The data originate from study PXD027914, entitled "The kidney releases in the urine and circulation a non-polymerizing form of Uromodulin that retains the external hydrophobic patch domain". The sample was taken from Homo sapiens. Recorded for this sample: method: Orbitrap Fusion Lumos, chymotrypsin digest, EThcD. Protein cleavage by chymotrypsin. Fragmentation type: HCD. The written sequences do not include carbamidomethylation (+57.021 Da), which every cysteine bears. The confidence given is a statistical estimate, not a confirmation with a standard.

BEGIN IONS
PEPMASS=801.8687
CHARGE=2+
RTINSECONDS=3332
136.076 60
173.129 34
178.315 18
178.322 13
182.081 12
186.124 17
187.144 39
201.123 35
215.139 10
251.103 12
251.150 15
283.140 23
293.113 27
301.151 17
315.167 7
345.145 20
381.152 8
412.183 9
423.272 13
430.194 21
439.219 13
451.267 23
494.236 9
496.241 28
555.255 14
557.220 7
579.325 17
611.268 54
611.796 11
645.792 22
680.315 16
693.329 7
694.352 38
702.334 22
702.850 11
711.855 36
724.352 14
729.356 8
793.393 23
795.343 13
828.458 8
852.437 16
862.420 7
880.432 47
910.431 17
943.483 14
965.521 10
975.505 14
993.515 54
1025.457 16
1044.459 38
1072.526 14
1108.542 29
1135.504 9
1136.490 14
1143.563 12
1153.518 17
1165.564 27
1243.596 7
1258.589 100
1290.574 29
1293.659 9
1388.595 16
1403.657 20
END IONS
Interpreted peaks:
1258.589 b12
136.076 immonium Y
187.144 a2
345.145 y2
1388.595 y12
1072.526 b10
943.483 b9
182.081 y1
1143.563 b11
215.139 b2
828.458 b8
ID: TISRIEAGDEADYY
ID confidence: 99%
Modifications: none; Elemental formula: C69H103N17O27; Monoisotopic mass: 1601.7209 Da; Explained intensity: 23%; Backbone bonds with an ion: 7 of 13; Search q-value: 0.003; Protein match: Immunoglobulin lambda variable 3-12 (IGLV3-12, A0A075B6K2); Position in protein: 92-105; Order not fixed by the main ion series: T1-I2, S3-G8